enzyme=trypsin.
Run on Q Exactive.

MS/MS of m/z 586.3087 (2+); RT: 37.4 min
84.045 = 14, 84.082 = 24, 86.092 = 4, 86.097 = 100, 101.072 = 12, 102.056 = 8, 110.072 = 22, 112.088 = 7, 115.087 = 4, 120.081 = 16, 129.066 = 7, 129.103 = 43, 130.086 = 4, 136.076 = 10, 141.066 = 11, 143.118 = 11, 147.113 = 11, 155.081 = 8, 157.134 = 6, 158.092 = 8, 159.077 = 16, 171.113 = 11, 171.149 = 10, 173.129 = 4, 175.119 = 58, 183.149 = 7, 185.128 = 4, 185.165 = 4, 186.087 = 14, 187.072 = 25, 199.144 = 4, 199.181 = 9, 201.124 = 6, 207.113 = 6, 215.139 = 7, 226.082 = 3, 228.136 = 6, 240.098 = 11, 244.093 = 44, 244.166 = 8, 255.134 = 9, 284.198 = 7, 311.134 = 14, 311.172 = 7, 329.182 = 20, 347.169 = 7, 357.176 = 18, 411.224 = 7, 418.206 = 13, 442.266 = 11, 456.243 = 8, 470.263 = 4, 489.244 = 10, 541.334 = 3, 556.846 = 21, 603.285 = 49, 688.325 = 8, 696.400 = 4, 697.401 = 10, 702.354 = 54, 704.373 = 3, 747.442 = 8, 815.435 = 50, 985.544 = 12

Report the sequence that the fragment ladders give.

Precursor m/z = 586.3087, charge = 2+, neutral mass = 1170.603 Da.

y fragments, read from the C-terminus, starting with one water and one proton (19.018):
y1 175.119: +156.101 = R
y3 347.169: +172.050 = a gap that fits D + G (order open)
y4 418.206: +71.037 = A
y5 489.244: +71.038 = A
y6 603.285: +114.041 = N
y7 702.354: +99.069 = V
y8 815.435: +113.081 = L/I
y10 985.544: +170.109 = a gap that fits A + V, or G + L/I (order open)
Beyond the last y ion, up to the whole peptide (MH+): 186.07 = a gap that fits W, or A + D, or E + G (order open)

In the b series, reading runs from the N-terminus and begins at a proton (1.007):
b? 187.072: +186.065 = a gap that fits W, or A + D, or E + G (order open)
b? 244.093: +57.021 = G
b? 357.176: +113.083 = L/I
b? 470.263: +113.087 = L/I

Combined: [186.065 Da]GLLVNAA[172.050 Da]R. These steps give only the mass of each gap. Read L as L or I.

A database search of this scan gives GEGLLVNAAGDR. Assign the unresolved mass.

GE accounts for the 186.065 gap (calc. 186.064).
GD accounts for the 172.050 gap (calc. 172.048).
The whole peptide comes to 1170.599 Da, against 1170.603 measured.

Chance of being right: 99%
Interpreted peaks: 84.045 = imm(E-H2O), 86.097 = imm(L/I), 101.072 = int(AG-CO), 102.056 = imm(E), 112.088 = imm(R-NH3), 129.066 = int(AG), 143.118 = int(GL-CO), 158.092 = y1-NH3, 159.077 = a2, 171.113 = int(GL), 175.119 = y1, 186.087 = int(NA), 187.072 = b2, 226.082 = b3-H2O, 244.093 = b3, 284.198 = int(GLL), 329.182 = a4, 347.169 = y3, 357.176 = b4, 418.206 = y4, 442.266 = a5, 470.263 = b5, 489.244 = y5, 603.285 = y6, 702.354 = y7, 815.435 = y8, 985.544 = y10